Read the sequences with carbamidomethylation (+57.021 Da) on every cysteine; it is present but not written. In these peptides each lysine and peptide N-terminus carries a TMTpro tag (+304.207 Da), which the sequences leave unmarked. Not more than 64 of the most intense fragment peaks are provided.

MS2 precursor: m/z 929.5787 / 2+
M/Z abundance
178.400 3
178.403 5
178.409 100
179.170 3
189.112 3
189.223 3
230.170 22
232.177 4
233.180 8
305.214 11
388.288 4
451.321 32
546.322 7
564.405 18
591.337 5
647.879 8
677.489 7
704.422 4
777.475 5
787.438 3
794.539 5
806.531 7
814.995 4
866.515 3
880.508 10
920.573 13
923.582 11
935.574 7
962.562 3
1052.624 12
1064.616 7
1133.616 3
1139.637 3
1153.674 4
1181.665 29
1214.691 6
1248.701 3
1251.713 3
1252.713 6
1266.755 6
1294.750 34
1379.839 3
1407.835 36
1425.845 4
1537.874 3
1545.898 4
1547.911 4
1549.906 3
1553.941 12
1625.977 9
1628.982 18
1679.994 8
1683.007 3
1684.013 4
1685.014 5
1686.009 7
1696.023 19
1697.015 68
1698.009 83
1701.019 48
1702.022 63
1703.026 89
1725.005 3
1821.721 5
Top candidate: GKEEEILK
Confidence: high, 99%
Chemical formula: C65[13C]21H147N13[15N]6O24
Theoretical neutral mass: 1857.1393 Da
Mass error: +1.9 ppm
Bonds covered: 6 of 7
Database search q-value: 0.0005
Precursor neutral mass: 1857.143 Da
Labelled peaks:
305.214 → cleaved tag
451.321 → y1
564.405 → y2
591.337 → b5^2+
647.879 → b6^2+
677.489 → y3
704.422 → b7^2+
794.539 → b2
806.531 → y4
920.573 → p-H2O^2+
923.582 → b3
935.574 → y5
1052.624 → b4
1064.616 → y6
1153.674 → a5
1181.665 → b5
1266.755 → a6
1294.750 → b6
1379.839 → a7
1407.835 → b7

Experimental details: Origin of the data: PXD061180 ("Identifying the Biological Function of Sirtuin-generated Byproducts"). The sample derives from Homo sapiens. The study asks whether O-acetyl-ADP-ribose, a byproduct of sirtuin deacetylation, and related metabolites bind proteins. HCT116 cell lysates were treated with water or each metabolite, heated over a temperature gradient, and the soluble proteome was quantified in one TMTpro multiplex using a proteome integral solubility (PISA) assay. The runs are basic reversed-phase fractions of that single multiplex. The sample: strain: HCT116; material: cell lysate; extract: soluble fraction after 48-58 °C heat gradient; multiplexed treatments: water control, O-acetyl-ADP-ribose, ADP-ribose, nicotinamide, NAD, AMP (1 mM each). Digestion: trypsin. Setup: Orbitrap Fusion Lumos, HCD.